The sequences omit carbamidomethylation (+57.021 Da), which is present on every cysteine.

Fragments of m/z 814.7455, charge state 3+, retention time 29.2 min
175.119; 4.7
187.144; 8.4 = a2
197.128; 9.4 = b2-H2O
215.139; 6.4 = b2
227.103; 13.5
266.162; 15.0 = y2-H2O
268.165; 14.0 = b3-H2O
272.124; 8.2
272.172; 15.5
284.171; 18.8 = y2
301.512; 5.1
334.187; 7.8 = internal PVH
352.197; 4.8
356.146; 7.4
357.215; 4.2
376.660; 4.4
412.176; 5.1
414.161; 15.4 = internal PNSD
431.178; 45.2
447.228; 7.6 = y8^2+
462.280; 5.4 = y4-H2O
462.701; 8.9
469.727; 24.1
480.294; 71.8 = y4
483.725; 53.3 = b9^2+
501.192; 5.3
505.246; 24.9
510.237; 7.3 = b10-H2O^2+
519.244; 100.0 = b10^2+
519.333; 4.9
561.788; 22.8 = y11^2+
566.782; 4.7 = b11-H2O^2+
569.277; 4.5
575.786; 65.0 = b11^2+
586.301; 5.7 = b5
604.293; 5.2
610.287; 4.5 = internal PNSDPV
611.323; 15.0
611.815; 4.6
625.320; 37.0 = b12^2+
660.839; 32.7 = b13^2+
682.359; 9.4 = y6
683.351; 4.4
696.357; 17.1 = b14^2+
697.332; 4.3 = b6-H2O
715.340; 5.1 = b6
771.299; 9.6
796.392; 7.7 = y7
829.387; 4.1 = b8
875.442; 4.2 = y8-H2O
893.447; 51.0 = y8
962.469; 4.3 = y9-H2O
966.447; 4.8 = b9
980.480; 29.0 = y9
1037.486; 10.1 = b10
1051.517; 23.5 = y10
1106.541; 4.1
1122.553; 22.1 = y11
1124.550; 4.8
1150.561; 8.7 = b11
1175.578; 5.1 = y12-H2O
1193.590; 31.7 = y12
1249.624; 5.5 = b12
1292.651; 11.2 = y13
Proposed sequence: ITAYHEGGHALVAAASPNSDPVHK (99%)
Theoretical neutral mass: 2441.2088 Da
Precursor mass error: +2.4 ppm
Explained intensity: 76%
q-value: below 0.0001
Neutral mass: 2441.215 Da

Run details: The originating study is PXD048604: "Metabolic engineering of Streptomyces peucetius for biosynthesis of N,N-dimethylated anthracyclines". The material is from Streptomyces peucetius subsp. caesius. Digestion was done with trypsin. The measurements used Q Exactive HF as the mass spectrometer and HCD for fragmentation.